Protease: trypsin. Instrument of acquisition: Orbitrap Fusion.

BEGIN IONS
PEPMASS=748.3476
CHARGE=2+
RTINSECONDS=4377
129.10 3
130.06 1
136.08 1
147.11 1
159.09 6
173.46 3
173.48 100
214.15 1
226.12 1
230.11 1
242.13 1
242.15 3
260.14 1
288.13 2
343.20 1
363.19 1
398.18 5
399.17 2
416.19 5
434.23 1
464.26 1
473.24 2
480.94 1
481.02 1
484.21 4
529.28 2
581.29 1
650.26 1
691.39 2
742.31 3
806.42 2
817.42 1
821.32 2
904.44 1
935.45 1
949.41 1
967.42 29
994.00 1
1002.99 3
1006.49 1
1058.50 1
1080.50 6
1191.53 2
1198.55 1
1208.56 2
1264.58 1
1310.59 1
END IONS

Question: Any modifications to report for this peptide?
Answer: Yes, this peptide carries carboxymethylation on C7.

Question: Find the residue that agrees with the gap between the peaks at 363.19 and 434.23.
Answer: The separation is 71.04, consistent with alanine (A) at residue mass 71.04.

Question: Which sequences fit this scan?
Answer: WTQLPQC(cm)FATDK, almost certain, 99%

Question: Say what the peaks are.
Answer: 967.42 [y8+], 159.09 [imm W], 1080.50 [y9+], 398.18 [b3-H2O+], 416.19 [b3+], 484.21 [y8++], 742.31 [y6+], 129.10 [y1-H2O+], 1208.56 [y10+], 529.28 [b4+], 1191.53 [y10-NH3+], 288.13 [b2+], 949.41 [y8-H2O+], 343.20 [TQL internal], 363.19 [y3+], 260.14 [a2+], 581.29 [y5+], 147.11 [y1+], 434.23 [y4+]

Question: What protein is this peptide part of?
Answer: Complement factor H (CFH, A0A8D0X6H7), residues 737 to 748 (not unique: other genes encoding it, 24).

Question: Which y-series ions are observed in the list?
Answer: y1, y3, y4, y5, y6, y8, y9 and y10.

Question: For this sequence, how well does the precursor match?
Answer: Expected m/z 748.3479; deviation -0.4 ppm.

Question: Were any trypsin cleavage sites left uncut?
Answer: No.